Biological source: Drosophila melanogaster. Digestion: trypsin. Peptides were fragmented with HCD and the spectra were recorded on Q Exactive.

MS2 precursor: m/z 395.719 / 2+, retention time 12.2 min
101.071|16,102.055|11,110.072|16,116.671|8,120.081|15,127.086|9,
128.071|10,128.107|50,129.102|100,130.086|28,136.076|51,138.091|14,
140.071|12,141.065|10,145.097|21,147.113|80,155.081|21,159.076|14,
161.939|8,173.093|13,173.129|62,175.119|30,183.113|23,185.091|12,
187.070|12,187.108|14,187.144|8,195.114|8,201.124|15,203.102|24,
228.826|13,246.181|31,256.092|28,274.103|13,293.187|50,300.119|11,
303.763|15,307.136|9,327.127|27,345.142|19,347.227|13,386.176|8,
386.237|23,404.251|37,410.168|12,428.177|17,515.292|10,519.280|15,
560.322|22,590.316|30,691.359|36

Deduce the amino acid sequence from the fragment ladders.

The precursor sits at m/z 395.719 with charge 2+, so the neutral mass is 789.423 Da.

y series, C-terminal residue first, counted from water plus a proton (19.018):
y1 147.113: +128.095 = K
y2 246.181: +99.068 = V
y3 347.227: +101.046 = T
y4 404.251: +57.024 = G
y5 519.280: +115.029 = a gap consistent with D
y6 590.316: +71.036 = A
y7 691.359: +101.043 = T
Spacing between the final y ion and MH+: 99.07 = V

Result: VTA[gap 115.029]GTVK, incomplete where a mass is shown.

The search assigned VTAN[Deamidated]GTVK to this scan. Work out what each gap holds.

115.029: N[Deamidated], 115.027 by calculation
The whole peptide comes to 789.423 Da, against 789.423 measured.

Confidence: 0.99
Peak annotations:
129.102 y1-H2O
130.086 y1-NH3
147.113 y1
173.129 a2
183.113 b2-H2O
201.124 b2
246.181 y2
256.092 int N[Deamidated]GT-H2O
274.103 int N[Deamidated]GT
345.142 int TAN[Deamidated]G
347.227 y3
386.237 y4-H2O
404.251 y4
519.280 y5
590.316 y6
691.359 y7